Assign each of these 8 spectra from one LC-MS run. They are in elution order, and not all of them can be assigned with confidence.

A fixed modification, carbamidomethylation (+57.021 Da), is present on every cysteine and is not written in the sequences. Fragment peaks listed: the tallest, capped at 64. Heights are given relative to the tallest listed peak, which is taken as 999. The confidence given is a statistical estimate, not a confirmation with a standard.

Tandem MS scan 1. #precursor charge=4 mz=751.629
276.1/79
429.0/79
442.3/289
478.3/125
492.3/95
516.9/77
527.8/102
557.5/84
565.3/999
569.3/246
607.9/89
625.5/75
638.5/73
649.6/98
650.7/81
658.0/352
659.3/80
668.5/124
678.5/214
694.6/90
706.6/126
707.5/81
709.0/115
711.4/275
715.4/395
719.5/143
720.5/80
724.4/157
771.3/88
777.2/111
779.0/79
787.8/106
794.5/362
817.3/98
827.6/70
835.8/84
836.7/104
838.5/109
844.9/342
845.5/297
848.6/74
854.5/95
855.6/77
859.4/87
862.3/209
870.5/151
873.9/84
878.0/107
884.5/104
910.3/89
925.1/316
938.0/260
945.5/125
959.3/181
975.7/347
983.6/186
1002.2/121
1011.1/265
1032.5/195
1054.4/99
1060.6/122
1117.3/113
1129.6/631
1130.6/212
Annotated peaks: y2 = 276.1, y5 = 678.5, y6 = 777.2, y7 = 848.6, y9 = 1032.5, y9++ = 516.9, y10 = 1129.6, y10++ = 565.3, y13++ = 715.4, y15++ = 794.5, y16++ = 844.9, y17++ = 925.1, y18++ = 975.7, y19++ = 1011.1, y20++ = 1060.6, y21++ = 1117.3, y24+++ = 859.4, b4 = 429.0, b7 = 771.3, b8 = 884.5, b9 = 983.6, b9++ = 492.3, b10 = 1054.4, b10++ = 527.8, b13++ = 709.0, b15++ = 787.8, b17++ = 873.9, b18++ = 938.0, b15-H2O++ = 779.0, y12++ or b19+++ = 658.0, y10 isotope = 1130.6
Peptide: KGQDDKVLVATCTSAN[Deamidated]GKPPSAVSWETR
Estimated confidence: 98%
Alternatives: n/a
Mods: deamidation on N16
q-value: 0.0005
Source protein: Nectin-1 (Nectin1, Q9JKF6)
Protein positions: 161-188

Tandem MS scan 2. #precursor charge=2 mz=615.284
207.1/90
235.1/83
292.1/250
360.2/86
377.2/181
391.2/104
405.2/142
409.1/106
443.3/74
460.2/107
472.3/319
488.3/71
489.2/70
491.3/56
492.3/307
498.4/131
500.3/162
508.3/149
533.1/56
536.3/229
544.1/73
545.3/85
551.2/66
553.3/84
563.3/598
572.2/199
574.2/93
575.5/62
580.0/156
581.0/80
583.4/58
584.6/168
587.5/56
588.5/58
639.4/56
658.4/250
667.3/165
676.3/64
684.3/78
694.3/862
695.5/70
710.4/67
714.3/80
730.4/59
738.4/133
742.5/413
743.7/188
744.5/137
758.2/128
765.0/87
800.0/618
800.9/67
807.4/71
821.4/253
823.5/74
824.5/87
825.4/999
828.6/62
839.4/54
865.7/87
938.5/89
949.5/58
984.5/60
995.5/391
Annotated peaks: y3 = 391.2, y4 = 492.3, y5 = 563.3, y6 = 694.3, y7 = 825.4, y8 = 938.5, y9 = 995.5, y9++ = 498.4, y10++ = 580.0, b2 = 235.1, b3 = 292.1, b4 = 405.2, b5 = 536.3, b6 = 667.3, b7 = 738.4, b8 = 839.4, y5-H2O = 545.3, y6-H2O = 676.3, y7-H2O = 807.4, b8-H2O = 821.4, a2 = 207.1, a4 = 377.2, a5 = 508.3, a6 = 639.4, a7 = 710.4, y6 isotope = 695.5
Peptide: AYGLMMATTS[Formyl]R
Estimated confidence: 60%
Alternatives: AYGLMMATT[Formyl]SR (prob. 30%)
Same sequence; the site is what is uncertain.

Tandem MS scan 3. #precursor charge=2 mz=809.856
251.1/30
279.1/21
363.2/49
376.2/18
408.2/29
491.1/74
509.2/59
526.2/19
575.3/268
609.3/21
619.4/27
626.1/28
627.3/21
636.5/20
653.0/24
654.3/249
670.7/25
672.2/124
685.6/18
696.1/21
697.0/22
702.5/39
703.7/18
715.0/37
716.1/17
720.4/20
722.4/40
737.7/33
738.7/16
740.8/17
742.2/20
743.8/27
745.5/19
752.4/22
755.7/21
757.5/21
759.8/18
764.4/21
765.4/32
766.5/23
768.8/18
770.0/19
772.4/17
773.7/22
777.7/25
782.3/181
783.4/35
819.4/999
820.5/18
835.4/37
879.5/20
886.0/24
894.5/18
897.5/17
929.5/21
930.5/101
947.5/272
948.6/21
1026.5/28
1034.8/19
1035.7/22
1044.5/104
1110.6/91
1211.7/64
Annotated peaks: y3 = 363.2, y5 = 575.3, y6 = 722.4, y7 = 819.4, y8 = 947.5, y9 = 1110.6, y10 = 1211.7, y12++ = 752.4, b2 = 279.1, b3 = 408.2, b4 = 509.2, b5 = 672.2, b8 = 1044.5, y8-H2O = 929.5, y8-NH3 = 930.5, b5-H2O = 654.3, b6-H2O = 782.3, b7-H2O = 879.5, b8-H2O = 1026.5, a2 = 251.1, y7 isotope = 820.5, y8 isotope = 948.6
Peptide: DYETYQPFPN[Deamidated]STR
Estimated confidence: 98%
Alternatives: n/a
Mods: deamidation on N10
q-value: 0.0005
Source protein: Catenin delta-2 (Ctnnd2, O35927)
Protein positions: 1175-1187

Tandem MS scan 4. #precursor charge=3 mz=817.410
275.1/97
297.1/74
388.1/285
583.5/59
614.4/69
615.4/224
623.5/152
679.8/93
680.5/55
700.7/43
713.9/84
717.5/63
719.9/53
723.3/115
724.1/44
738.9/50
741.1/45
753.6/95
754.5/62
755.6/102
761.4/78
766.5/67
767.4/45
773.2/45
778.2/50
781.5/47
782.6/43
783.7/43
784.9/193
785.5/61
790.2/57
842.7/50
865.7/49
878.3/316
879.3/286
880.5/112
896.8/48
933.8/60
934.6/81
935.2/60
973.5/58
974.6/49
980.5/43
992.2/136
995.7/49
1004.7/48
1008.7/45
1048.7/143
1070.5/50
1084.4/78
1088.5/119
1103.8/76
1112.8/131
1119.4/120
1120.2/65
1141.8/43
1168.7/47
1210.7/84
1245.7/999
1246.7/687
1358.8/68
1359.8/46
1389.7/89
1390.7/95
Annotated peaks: y2 = 275.1, y7 = 766.5, y9 = 995.7, y11 = 1210.7, y16++ = 878.3, y17++ = 934.6, y17+++ = 623.5, y18++ = 992.2, y19++ = 1048.7, y20++ = 1112.8, b20++ = 1088.5
Peptide: PEQLDLAENMVSQNDGSFISKK
Estimated confidence: 90%
Alternatives: n/a
Mods: none
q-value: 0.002

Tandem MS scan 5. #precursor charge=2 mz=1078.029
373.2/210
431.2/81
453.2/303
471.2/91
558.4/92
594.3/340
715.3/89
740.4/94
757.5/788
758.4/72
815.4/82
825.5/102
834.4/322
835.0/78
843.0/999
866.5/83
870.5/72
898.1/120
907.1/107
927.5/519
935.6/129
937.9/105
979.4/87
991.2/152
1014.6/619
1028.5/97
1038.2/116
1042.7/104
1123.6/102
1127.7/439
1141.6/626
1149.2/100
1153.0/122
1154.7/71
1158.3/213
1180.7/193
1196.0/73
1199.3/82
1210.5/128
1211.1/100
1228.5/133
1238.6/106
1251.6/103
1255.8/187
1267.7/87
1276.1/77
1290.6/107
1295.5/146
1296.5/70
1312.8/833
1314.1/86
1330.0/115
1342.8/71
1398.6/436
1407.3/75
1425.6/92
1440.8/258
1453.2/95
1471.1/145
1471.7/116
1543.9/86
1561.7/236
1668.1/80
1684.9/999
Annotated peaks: y4 = 431.2, y5 = 594.3, y6 = 757.5, y7 = 870.5, y8 = 927.5, y9 = 1014.6, y10 = 1127.7, y11 = 1255.8, y12 = 1312.8, y13 = 1440.8, y15 = 1684.9, y15++ = 843.0, y16++ = 907.1, y17++ = 935.6, b4 = 471.2, b6 = 715.3, b9 = 1028.5, b10 = 1141.6, b11 = 1228.5, b13 = 1398.6, b14 = 1561.7, y6-NH3 = 740.4, y11-NH3 = 1238.6, y16-H2O++ = 898.1, b4-H2O = 453.2, b10-H2O = 1123.6, b11-H2O = 1210.5, b12-H2O = 1267.7, a7 = 815.4, y6 isotope = 758.4
Peptide: [Formyl]-EQGQPFQGQLSGLYYNGLK
Estimated confidence: 85%
Alternatives: n/a
Mods: formylation on the N-terminus
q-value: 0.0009

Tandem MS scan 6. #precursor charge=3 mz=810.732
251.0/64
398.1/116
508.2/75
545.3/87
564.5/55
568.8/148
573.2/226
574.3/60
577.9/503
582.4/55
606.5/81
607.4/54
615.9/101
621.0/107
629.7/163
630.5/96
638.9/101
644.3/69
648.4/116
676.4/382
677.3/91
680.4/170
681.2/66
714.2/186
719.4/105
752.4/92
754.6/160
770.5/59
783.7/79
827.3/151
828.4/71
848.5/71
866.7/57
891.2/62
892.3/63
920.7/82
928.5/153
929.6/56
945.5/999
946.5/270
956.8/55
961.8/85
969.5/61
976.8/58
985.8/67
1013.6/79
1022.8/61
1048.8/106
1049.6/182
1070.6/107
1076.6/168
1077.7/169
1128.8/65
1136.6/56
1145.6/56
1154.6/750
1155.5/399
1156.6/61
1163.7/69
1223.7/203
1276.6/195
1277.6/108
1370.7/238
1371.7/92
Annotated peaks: y3 = 508.2, y5 = 680.4, y6 = 827.3, y7 = 928.5, y9 = 1154.6, y9++ = 577.9, y13++ = 770.5, b6 = 719.4, b10 = 1076.6, b11 = 1163.7, b11++ = 582.4, b12 = 1276.6, b12++ = 638.9, b14++ = 752.4, b18++ = 961.8, b20++ = 1128.8, y9-H2O = 1136.6, b11-H2O = 1145.6, b11-H2O++ = 573.2, y5 isotope = 681.2, y6 isotope = 828.4, y7 isotope = 929.6, y9 isotope = 1155.5, b12 isotope = 1277.6
Peptide: KQN[Deamidated]AYIATQGSLPETFGDFWR
Estimated confidence: 70%
Alternatives: KQ[Deamidated]NAYIATQGSLPETFGDFWR (prob. 25%)
Same sequence; the site is what is uncertain.

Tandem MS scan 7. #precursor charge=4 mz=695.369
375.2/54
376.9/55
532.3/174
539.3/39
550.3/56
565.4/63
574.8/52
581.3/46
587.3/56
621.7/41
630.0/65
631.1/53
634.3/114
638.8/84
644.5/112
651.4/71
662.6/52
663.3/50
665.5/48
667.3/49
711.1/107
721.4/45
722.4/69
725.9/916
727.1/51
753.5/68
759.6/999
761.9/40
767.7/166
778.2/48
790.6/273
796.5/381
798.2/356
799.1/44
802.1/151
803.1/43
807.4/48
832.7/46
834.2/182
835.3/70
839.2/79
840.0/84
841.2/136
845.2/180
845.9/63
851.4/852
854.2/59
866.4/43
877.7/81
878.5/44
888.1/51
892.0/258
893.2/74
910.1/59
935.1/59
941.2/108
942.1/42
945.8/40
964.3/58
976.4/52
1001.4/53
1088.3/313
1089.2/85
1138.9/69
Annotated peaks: y5 = 651.4, y6 = 722.4, y11++ = 644.5, y14++ = 798.2, y14+++ = 532.3, y16++ = 910.1, y17++ = 945.8, y20++ = 1088.3, y20+++ = 725.9, y21+++ = 759.6, y22+++ = 802.1, b3 = 375.2, y5-NH3 = 634.3, b16++ or y23+++ = 851.4
Peptide: LNFQTPGMASHPPIPILELAD[Dehydrated]HIER
Estimated confidence: 50%
Alternatives: LNFQTPGMASHPPIPILELADHIE[Dehydrated]R (prob. 35%)
Same sequence; the site is what is uncertain.

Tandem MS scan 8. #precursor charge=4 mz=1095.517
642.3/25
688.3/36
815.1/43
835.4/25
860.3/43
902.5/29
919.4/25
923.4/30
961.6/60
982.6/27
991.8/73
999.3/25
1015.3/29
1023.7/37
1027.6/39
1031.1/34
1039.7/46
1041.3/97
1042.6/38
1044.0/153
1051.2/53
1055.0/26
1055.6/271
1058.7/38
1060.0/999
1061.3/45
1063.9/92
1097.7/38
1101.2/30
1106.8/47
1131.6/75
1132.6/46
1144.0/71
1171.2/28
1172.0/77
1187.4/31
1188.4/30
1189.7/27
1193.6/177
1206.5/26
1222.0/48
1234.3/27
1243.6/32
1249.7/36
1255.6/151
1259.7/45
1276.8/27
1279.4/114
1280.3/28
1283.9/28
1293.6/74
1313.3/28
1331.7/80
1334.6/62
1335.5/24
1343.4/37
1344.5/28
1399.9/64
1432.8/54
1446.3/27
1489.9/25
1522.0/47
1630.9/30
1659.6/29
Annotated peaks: y5 = 688.3, y8 = 961.6, y10 = 1131.6, y11 = 1259.7, y18++ = 1041.3, y19++ = 1097.7, y20++ = 1171.2, y22++ = 1279.4, y23++ = 1343.4, y24++ = 1399.9, y26++ = 1522.0, y27+++ = 1063.9, y31+++ = 1193.6, y32+++ = 1255.6, y34+++ = 1331.7, y10 isotope = 1132.6
Peptide: AAPFNNWMEGAM[Oxidation]EDLQDTFIVHTIEEIQGLTTAHEQFK with an M+1 precursor
Estimated confidence: 75%
Alternatives: n/a

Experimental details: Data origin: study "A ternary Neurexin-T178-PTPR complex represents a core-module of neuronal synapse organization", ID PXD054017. The study's record names Mus musculus and Rattus norvegicus. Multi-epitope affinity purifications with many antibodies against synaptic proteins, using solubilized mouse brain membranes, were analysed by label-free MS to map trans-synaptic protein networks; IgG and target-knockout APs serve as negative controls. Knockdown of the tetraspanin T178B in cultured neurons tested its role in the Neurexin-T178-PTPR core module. Sample details: material: brain membrane fraction; treatment: affinity purification with anti-NRX1-3; method: Orbitrap Elite, CID top10. The digest was prepared with trypsin. Tandem mass spectra were obtained by CID. Fragment masses are of low resolution, good to about 0.5 m/z.